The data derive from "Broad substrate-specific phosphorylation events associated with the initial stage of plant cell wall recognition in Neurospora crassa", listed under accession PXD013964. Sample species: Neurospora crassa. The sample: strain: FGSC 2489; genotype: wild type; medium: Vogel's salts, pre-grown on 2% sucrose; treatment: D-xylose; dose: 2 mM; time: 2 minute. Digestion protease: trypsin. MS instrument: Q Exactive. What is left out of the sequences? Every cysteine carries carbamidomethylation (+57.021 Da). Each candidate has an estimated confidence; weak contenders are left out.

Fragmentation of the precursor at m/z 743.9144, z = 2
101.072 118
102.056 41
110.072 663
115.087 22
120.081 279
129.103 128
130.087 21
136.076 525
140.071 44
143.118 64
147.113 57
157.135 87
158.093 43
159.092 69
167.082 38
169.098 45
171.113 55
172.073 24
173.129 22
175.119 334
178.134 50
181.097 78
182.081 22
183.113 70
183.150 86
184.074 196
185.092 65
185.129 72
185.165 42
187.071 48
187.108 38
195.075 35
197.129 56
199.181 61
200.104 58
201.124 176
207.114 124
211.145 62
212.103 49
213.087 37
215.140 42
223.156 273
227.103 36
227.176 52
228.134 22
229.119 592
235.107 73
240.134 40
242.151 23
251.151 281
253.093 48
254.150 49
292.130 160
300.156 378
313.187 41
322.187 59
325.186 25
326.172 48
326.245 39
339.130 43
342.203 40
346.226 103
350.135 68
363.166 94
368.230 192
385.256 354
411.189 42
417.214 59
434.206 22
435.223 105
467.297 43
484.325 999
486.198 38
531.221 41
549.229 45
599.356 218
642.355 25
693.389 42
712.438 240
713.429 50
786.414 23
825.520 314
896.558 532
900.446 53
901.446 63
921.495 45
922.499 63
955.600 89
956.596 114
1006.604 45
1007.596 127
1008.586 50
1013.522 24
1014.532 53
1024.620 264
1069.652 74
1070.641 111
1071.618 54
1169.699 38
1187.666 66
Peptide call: LDAYQALLDVPIR
Conf.: 0.99
Other candidates: none close
Modified residues: none
Calculated monoisotopic mass: 1485.8191 Da
Precursor error: -3.3 ppm
Explained intensity: 58%
Protein match: Mitochondrial outer membrane protein (tob38, V5IPB4)
Protein positions: 143-155
Taxon: Neurospora crassa
Precursor neutral mass: 1485.814 Da
Stretches of unproven order: L1-D2, P11-I12
Annotation: y1 175.119; y3 385.256; y4 484.325; y5 599.356; y6 712.438; y7 825.520; y8 896.558; y9 1024.620; b2 229.119; b3 300.156; y1-NH3 158.093; y3-NH3 368.230; y4-NH3 467.297; y9-H2O 1006.604; y9-NH3 1007.596; a2 201.124; int(AL-CO) 157.135; int(PI-CO) 183.150; int(AL) 185.129; int(DA) 187.071; int(VP) 197.129; int(LL-CO) 199.181; int(QA) 200.104; int(AY-CO) 207.114; int(PI) 211.145; int(LL) 227.176; int(AY) 235.107; int(YQ) 292.130; int(QAL) 313.187; int(LLD) 342.203; int(DAY) 350.135; int(AYQ) 363.166; int(AYQA) 434.206; imm(Q) 101.072; imm(Y) 136.076